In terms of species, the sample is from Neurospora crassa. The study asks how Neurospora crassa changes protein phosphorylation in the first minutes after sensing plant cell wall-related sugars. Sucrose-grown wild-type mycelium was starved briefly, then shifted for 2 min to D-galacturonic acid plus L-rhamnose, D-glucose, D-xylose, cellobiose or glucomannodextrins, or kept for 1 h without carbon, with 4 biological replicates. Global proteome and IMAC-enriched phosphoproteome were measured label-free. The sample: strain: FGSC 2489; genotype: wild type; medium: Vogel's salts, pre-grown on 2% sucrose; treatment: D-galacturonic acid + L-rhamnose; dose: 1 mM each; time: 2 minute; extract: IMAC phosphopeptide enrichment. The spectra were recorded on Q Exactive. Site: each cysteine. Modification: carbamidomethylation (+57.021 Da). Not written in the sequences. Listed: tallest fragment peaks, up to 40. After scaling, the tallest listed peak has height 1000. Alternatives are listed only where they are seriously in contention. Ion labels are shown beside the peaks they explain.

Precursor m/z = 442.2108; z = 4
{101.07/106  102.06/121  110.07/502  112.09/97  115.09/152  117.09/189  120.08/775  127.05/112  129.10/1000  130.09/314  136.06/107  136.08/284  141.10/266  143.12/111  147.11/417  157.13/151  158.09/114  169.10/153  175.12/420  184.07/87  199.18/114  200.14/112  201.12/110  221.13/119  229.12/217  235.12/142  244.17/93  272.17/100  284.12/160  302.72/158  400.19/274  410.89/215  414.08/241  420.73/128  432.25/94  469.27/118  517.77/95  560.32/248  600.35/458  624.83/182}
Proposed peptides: not identified
Measured neutral mass: 1764.814 Da